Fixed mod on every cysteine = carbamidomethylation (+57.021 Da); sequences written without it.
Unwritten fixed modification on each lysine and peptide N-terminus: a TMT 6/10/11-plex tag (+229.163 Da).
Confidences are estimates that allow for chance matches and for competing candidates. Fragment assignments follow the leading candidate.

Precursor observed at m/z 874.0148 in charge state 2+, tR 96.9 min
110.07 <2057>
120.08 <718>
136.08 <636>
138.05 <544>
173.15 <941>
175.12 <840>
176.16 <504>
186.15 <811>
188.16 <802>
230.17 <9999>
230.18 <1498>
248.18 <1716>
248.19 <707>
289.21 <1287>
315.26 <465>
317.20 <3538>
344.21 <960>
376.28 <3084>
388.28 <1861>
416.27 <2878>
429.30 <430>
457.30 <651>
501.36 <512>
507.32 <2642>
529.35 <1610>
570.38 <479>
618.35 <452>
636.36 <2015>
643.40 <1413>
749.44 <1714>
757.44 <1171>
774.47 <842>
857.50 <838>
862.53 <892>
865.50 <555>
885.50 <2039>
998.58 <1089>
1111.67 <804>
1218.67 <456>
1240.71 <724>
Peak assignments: y1 +K = 376.28 | y2 +M = 507.32 | y3 +E = 636.36 | y4 +L = 749.44 | y5 +L = 862.53 | y8 +NNQ = 1218.67 | b1 +S = 317.20 | b2 +V = 416.27 | b3 +L = 529.35 | b4 +N = 643.40 | b5 +N = 757.44 | b6 +Q = 885.50 | b7 +L = 998.58 | b8 +L = 1111.67 | b9 +E = 1240.71 | y3-H2O = 618.35 | a1 = 289.21 | a2 = 388.28 | a3 = 501.36 | a6 = 857.50 | precursor-NH3^2+ = 865.50 | whole tag = 230.17
ID: SVLNNQLLEMK
Assignment confidence: very high
Alternative assignments: -
Formula: C71[13C]8H137N17[15N]2O22S
Calculated monoisotopic mass: 1746.0115 Da
Matched intensity: 73%
Backbone bonds with an ion: 10 of 10
Organism: Homo sapiens
Neutral mass: 1746.015 Da
Residues whose order the peaks leave open: none

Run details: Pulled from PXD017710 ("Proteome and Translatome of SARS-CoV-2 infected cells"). Origin (species): Homo sapiens. Experimental condition: run type: fraction series; material: cells; fraction: 6. Proteolysis was carried out with trypsin. The peptide ions were fragmented by HCD; the mass spectrometer was Q Exactive HF.